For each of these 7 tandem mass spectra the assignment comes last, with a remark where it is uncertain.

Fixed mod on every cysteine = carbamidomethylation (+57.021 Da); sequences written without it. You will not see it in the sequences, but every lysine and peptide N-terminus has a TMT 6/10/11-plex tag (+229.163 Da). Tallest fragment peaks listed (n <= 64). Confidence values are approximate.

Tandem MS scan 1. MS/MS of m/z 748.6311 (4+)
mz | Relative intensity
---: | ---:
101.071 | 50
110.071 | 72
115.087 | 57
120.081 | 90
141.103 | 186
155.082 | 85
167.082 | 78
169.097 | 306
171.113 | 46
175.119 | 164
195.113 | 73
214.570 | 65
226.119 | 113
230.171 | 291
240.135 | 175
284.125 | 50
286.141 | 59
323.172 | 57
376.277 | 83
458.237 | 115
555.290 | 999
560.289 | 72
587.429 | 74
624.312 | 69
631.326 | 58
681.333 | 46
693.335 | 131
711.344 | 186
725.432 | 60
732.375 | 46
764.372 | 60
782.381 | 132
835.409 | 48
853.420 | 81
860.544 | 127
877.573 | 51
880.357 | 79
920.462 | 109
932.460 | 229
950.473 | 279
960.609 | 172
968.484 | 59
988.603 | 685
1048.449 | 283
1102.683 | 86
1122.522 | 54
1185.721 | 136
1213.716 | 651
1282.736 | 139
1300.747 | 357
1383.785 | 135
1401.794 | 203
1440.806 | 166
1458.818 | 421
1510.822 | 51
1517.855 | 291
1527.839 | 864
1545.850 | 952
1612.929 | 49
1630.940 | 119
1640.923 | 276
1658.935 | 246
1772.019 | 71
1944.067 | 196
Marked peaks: 175.119 -> y1; 458.237 -> y4; 555.290 -> y5; 880.357 -> y8; 1048.449 -> y10; 587.429 -> b1; 860.544 -> b3; 988.603 -> b4; 1213.716 -> b6; 1300.747 -> b7; 1401.794 -> b8; 1458.818 -> b9; 1545.850 -> b10; 1658.935 -> b11; 1772.019 -> b12; 1944.067 -> b14; 624.312 -> y6-H3PO4; 711.344 -> y7-H3PO4; 782.381 -> y8-H3PO4; 853.420 -> y9-H3PO4; 950.473 -> y10-H3PO4; 1122.522 -> y12-H3PO4; 1282.736 -> b7-H2O; 1383.785 -> b8-H2O; 1440.806 -> b9-H2O; 1527.839 -> b10-H2O; 1640.923 -> b11-H2O; 960.609 -> a4; 1185.721 -> a6; 1517.855 -> a10; 1630.940 -> a11; 141.103 -> internal PA-CO; 155.082 -> internal PG; 169.097 -> internal PA; 171.113 -> internal LG; 195.113 -> internal PP; 226.119 -> internal QP; 240.135 -> internal PAA; 284.125 -> internal DPA; 286.141 -> internal LGD; 101.071 -> imm Q; 230.171 -> cleaved tag
Best match: KLCQPQSTGSLLGDPAASS[+79.9663]PPGER, 0.98
Modifications: phosphorylation on S19 | Monoisotopic mass: 2990.4938 Da | Share of listed intensity explained: 86% | Observed mass: 2990.495 Da | Residues whose order the peaks leave open: L2-C3, P5-Q6, G13-D14, P15-A16, A17-S19, P21-E23

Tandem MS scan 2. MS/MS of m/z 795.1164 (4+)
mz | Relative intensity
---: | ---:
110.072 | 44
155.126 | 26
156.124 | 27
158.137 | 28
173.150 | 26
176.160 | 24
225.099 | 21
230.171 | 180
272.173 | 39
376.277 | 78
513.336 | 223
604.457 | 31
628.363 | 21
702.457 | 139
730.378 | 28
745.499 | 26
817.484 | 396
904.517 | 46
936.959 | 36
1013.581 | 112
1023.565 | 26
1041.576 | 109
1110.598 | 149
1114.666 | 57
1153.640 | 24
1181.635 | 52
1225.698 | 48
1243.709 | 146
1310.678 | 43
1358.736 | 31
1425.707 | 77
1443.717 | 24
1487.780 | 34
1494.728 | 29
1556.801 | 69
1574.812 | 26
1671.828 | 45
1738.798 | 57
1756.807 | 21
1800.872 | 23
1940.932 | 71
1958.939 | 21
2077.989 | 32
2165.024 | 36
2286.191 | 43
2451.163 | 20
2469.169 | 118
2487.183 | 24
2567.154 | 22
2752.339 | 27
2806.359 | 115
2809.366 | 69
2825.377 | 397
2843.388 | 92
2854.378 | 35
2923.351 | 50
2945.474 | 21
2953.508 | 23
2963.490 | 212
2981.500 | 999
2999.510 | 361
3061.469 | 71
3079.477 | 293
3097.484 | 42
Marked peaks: 376.277 -> y1; 513.336 -> y2; 628.363 -> y3; 1114.666 -> y5; 1243.709 -> y6; 1358.736 -> y7; 1487.780 -> y8; 702.457 -> b2; 817.484 -> b3; 904.517 -> b4; 1041.576 -> b5; 1225.698 -> y6-H2O; 1556.801 -> y9-H3PO4; 1671.828 -> y10-H3PO4; 1800.872 -> y11-H3PO4; 1023.565 -> b5-H2O; 1110.598 -> b6-H3PO4; 1181.635 -> b7-H3PO4; 1310.678 -> b8-H3PO4; 1425.707 -> b9-H3PO4; 2567.154 -> b16-H3PO4; 1013.581 -> a5; 110.072 -> imm H; 230.171 -> cleaved tag
Best match: KDDSHS[+79.9663]AEDS[+79.9663]EDEKEDHK, 0.99
Modifications: phosphorylation on S6 and phosphorylation on S10 | Monoisotopic mass: 3176.4360 Da | Share of listed intensity explained: 37% | Observed mass: 3176.436 Da | Residues whose order the peaks leave open: K1-D2, S6-S10, K14-E15

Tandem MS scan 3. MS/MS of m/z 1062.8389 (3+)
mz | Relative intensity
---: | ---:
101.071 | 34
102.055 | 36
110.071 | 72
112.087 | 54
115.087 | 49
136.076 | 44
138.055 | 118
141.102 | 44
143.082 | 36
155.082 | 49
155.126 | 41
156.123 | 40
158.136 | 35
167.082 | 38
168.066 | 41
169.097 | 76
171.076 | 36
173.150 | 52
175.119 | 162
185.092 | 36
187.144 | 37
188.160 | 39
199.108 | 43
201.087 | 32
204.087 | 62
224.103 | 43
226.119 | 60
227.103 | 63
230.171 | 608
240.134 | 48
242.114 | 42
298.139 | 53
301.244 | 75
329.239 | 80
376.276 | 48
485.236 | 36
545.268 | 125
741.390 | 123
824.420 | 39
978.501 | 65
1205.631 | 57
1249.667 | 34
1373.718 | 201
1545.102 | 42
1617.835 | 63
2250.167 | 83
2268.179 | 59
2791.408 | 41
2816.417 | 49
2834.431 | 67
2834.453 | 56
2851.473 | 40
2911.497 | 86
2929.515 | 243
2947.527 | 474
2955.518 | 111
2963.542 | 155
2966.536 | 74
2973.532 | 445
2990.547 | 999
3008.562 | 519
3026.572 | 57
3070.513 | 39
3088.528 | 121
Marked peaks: 175.119 -> y1; 545.268 -> y5; 741.390 -> y7; 329.239 -> b1; 824.420 -> b5; 1205.631 -> b8; 978.501 -> y10-H3PO4; 1617.835 -> y16-H3PO4; 1373.718 -> b10-H3PO4; 301.244 -> a1; 101.071 -> imm Q; 102.055 -> imm E; 112.087 -> imm R-NH3; 230.171 -> cleaved tag
Best match: VCTFSPQRVS[+79.9663]PTTSPRPAS[+79.9663]PVPGSER, 0.45 / VCTFSPQRVS[+79.9663]PTTS[+79.9663]PRPASPVPGSER, 0.30 / VCTFSPQRVS[+79.9663]PT[+79.9663]TSPRPASPVPGSER, 0.05
Too few site-determining ions to place the modification firmly.
Observed mass: 3185.495 Da

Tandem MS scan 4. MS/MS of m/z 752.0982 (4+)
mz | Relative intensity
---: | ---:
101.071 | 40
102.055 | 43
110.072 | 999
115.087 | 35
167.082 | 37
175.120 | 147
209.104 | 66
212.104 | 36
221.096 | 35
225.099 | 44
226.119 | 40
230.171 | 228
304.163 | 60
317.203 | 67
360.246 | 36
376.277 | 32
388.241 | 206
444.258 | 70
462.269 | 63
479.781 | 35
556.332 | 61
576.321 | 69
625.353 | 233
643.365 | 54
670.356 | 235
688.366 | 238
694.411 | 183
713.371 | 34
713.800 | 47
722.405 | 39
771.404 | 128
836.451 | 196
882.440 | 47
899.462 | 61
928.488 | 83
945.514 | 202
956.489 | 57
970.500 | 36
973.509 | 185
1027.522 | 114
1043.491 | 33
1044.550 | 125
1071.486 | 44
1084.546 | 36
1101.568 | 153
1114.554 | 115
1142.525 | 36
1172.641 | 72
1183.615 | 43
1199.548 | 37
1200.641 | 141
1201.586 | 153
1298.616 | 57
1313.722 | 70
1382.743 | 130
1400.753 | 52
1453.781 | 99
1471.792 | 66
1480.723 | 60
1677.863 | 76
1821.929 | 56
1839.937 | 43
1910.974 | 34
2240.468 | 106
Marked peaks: 175.120 -> y1; 462.269 -> y4; 688.366 -> y6; 317.203 -> b1; 388.241 -> b2; 556.332 -> b4; 1071.486 -> b8; 1142.525 -> b9; 1199.548 -> b10; 1298.616 -> b11; 444.258 -> y4-H2O; 670.356 -> y6-H2O; 771.404 -> y7-H3PO4; 899.462 -> y8-H3PO4; 970.500 -> y9-H3PO4; 1027.522 -> y10-H3PO4; 1114.554 -> y11-H3PO4; 1201.586 -> y12-H3PO4; 625.353 -> b5-H3PO4; 722.405 -> b6-H3PO4; 836.451 -> b7-H3PO4; 973.509 -> b8-H3PO4; 1044.550 -> b9-H3PO4; 1101.568 -> b10-H3PO4; 1200.641 -> b11-H3PO4; 1313.722 -> b12-H3PO4; 1400.753 -> b13-H3PO4; 1480.723 -> b13-H2O; 1471.792 -> b14-H3PO4; 1839.937 -> b18-H3PO4; 1910.974 -> b19-H3PO4; 360.246 -> a2; 1043.491 -> a8; 209.104 -> internal HA; 212.104 -> internal PN; 225.099 -> internal HS; 101.071 -> imm Q; 102.055 -> imm E; 110.072 -> imm H; 230.171 -> cleaved tag
Best match: SAPAS[+79.9663]PNHAGVLSAHSSGAQT[+79.9663]PESLSR, 0.95
Modifications: phosphorylation on S5 and phosphorylation on T21 | Monoisotopic mass: 3004.3644 Da | Share of listed intensity explained: 74% | Observed mass: 3004.364 Da | Residues whose order the peaks leave open: P3-A4, S5-H8, L12-T21, P22-E23, S24-S26

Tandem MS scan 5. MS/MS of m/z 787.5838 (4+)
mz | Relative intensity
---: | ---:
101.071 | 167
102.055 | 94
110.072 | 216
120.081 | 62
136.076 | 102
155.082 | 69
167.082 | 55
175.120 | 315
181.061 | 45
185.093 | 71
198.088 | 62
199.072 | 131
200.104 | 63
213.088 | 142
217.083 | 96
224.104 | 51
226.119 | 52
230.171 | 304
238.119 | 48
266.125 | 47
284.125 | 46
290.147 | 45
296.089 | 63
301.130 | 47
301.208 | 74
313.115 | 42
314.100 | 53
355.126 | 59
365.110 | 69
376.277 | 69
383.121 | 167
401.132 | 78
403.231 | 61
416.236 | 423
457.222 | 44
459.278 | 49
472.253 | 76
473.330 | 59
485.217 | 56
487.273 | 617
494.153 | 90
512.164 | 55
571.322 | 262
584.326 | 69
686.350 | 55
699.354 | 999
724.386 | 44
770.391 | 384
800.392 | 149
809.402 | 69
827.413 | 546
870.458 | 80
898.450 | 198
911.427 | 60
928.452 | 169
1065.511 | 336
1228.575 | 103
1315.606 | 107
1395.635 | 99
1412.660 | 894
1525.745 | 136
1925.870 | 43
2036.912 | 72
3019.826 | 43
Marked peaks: 175.120 -> y1; 290.147 -> y2; 403.231 -> y3; 301.208 -> b1; 416.236 -> b2; 487.273 -> b3; 584.326 -> b4; 699.354 -> b5; 770.391 -> b6; 827.413 -> b7; 898.450 -> b8; 472.253 -> y4-H3PO4; 571.322 -> y5-H3PO4; 686.350 -> y6-H3PO4; 800.392 -> y7-H3PO4; 928.452 -> y8-H3PO4; 1065.511 -> y9-H3PO4; 1228.575 -> y10-H3PO4; 1315.606 -> y11-H3PO4; 1412.660 -> y12-H3PO4; 1525.745 -> y13-H3PO4; 809.402 -> b7-H2O; 459.278 -> a3; 870.458 -> a8; 167.082 -> internal PS-H2O; 185.093 -> internal PS; 199.072 -> internal SE-H2O; 200.104 -> internal AQ; 213.088 -> internal PD; 217.083 -> internal SE; 266.125 -> internal HQ; 284.125 -> internal DAP; 301.130 -> internal YH; 485.217 -> internal PSYH; 101.071 -> imm Q; 102.055 -> imm E; 110.072 -> imm H; 136.076 -> imm Y; 230.171 -> cleaved tag
Best match: ADAPDAGAQS[+79.9663]DSELPSYHQNDVS[+79.9663]LDR, 0.85 / ADAPDAGAQSDS[+79.9663]ELPSYHQNDVS[+79.9663]LDR, 0.15
Too few site-determining ions to place the modification firmly.
Modifications: phosphorylation on S10 and phosphorylation on S23 | Monoisotopic mass: 3146.3070 Da | Share of listed intensity explained: 83% | Observed mass: 3146.306 Da | Residues whose order the peaks leave open: Q9-S23

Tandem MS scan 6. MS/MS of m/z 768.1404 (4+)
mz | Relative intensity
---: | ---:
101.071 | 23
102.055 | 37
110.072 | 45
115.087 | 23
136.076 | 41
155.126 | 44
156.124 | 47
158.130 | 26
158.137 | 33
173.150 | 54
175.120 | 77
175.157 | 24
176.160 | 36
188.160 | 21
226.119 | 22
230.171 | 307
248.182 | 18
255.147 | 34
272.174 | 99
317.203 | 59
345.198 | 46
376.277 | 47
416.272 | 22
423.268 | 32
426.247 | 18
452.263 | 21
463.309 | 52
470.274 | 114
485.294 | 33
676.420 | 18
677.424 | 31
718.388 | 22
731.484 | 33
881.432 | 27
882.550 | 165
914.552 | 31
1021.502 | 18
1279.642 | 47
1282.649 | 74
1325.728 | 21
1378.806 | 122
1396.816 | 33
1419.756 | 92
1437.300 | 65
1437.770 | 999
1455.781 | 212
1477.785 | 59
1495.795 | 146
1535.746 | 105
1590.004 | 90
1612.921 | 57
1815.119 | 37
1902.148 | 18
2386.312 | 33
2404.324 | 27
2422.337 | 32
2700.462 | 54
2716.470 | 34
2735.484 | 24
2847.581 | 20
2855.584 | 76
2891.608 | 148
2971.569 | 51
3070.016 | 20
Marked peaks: 175.120 -> y1; 272.174 -> y2; 470.274 -> y4; 345.198 -> b1; 881.432 -> b6; 1325.728 -> b8; 255.147 -> y2-NH3; 452.263 -> y4-H2O; 1378.806 -> y11-H3PO4; 1495.795 -> b10-H3PO4; 317.203 -> a1; 110.072 -> imm H; 230.171 -> cleaved tag
Best match: DLGHNDKSST[+79.9663]PGLKSNT[+79.9663]PTPR, 0.50 / DLGHNDKSST[+79.9663]PGLKS[+79.9663]NTPTPR, 0.15 / DLGHNDKSS[+79.9663]TPGLKSNT[+79.9663]PTPR, 0.10
Too few site-determining ions to place the modification firmly.
Observed mass: 3068.532 Da

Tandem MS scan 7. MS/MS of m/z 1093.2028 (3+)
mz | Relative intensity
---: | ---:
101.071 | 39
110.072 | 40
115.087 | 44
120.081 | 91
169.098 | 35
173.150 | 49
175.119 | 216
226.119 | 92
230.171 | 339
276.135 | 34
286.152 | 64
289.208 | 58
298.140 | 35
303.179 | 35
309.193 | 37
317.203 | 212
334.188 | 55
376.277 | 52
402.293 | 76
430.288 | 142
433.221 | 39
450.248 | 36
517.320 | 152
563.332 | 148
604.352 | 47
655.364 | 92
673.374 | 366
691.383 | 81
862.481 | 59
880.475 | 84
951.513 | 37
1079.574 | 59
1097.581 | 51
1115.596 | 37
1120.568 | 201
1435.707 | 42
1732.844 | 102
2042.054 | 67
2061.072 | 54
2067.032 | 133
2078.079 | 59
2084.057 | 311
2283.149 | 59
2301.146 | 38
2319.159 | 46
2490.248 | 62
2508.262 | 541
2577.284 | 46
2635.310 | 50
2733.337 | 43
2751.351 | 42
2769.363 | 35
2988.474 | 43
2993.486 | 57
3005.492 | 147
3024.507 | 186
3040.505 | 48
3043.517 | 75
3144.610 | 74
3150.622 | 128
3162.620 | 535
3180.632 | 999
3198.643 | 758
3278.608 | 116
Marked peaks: 175.119 -> y1; 303.179 -> y2; 450.248 -> y3; 563.332 -> y4; 862.481 -> y7; 1120.568 -> y9; 1435.707 -> y12; 1732.844 -> y15; 317.203 -> b1; 430.288 -> b2; 517.320 -> b3; 604.352 -> b4; 286.152 -> y2-NH3; 433.221 -> y3-NH3; 2490.248 -> y22-NH3; 673.374 -> b5-H3PO4; 1097.581 -> b9-H3PO4; 3005.492 -> b26-H3PO4; 289.208 -> a1; 402.293 -> a2; 298.140 -> internal PAE; 101.071 -> imm Q; 120.081 -> imm F; 230.171 -> cleaved tag
Best match: SLSSS[+79.9663]PQAQPPRPAELSDEEVAELFQR, 0.95
Modifications: phosphorylation on S5 | Monoisotopic mass: 3276.5867 Da | Share of listed intensity explained: 34% | Observed mass: 3276.587 Da | Residues whose order the peaks leave open: S5-R12, P13-E15, L16-D18, V21-E23

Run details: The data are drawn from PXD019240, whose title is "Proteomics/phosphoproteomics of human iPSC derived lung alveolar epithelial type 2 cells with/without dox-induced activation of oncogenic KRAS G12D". The sample was prepared from Homo sapiens. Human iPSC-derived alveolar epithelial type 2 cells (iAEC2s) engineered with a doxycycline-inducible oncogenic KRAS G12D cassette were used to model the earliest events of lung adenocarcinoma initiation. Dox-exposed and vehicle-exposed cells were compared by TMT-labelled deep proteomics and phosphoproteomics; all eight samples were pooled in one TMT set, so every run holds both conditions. Proteolysis: trypsin. Recorded on Q Exactive HF-X. The peak lists were processed by MaxQuant, which moves fragments of known charge to their 1+ m/z.